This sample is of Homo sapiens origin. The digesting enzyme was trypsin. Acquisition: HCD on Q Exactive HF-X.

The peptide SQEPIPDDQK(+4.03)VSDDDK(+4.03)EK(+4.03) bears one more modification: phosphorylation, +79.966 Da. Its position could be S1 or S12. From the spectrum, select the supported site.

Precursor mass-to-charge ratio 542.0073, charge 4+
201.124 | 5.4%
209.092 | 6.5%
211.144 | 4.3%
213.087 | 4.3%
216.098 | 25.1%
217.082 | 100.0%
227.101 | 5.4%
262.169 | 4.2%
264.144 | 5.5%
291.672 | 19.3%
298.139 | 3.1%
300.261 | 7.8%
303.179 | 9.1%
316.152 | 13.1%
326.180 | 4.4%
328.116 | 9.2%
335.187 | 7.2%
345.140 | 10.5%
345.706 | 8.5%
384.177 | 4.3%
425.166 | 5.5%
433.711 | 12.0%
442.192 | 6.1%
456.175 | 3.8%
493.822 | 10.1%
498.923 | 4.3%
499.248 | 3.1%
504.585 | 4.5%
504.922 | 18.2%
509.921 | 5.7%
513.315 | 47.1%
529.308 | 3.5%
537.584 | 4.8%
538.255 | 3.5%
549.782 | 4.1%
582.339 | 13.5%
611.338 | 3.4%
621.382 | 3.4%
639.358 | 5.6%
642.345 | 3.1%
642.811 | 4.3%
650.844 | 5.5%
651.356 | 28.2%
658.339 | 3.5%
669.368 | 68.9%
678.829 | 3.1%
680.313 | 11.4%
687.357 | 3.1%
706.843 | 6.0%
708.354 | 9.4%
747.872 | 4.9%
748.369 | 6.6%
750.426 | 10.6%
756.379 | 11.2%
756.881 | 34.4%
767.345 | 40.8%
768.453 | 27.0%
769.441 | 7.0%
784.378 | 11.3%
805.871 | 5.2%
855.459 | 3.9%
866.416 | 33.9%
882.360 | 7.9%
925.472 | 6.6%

SQEPIPDDQK(+4.03)VS(+79.97)DDDK(+4.03)EK(+4.03), with S12 as the site. On the basis of b2 at 216.098, b3 at 345.140 and b4 at 442.192, the site that fits is S12, not S1.

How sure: 99%
Labelled peaks: b2 216.10 | y2-H2O 262.17 | b3-NH3 328.12 | b3 345.14 | b4-NH3 425.17 | b4 442.19 | PDDQ internal 456.18 | y13+++ 537.58 | b5-NH3 538.26 | y5 642.35 | y11-H3PO4++ 650.84 | PDDQK(+4.03)V internal 687.36 | y12-H3PO4++ 708.35 | y13-H3PO4++ 756.88 | y13++ 805.87 | y8-H3PO4 925.47